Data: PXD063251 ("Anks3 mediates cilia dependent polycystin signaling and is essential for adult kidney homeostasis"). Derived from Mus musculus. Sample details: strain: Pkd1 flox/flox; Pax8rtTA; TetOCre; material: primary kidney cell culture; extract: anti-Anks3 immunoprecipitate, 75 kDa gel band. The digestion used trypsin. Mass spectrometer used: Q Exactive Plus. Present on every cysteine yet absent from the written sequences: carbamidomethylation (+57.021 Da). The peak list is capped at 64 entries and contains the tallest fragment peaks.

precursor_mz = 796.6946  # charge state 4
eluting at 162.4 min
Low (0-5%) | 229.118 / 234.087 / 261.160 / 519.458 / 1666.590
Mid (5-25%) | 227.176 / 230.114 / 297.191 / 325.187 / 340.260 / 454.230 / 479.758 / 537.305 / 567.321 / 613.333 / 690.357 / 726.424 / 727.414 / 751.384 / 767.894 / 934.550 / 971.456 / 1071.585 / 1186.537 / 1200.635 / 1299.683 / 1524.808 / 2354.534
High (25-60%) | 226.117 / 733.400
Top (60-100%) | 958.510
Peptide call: LILWEAPPLGAGGGTLLPGAVELPQPQFVSR
Confidence: strong, 90%
Also possible: nothing close
Formula: C149H235N37O40; Precursor error: +0.0 ppm; Source protein: Serine/threonine-protein kinase Nek8 (Nek8, Q91ZR4); Location: 359-389; Species: Mus musculus; Precursor neutral mass: 3182.749 Da
Fragment matches: 226.12 = internal PQ; 227.18 = b2; 229.12 = internal VE; 325.19 = internal PGAV; 340.26 = b3; 454.23 = internal PGAVE; 479.76 = y8²⁺; 726.42 = b6; 733.40 = y6; 958.51 = y8; 1071.59 = y9; 1200.64 = y10; 1299.68 = y11; 1524.81 = y14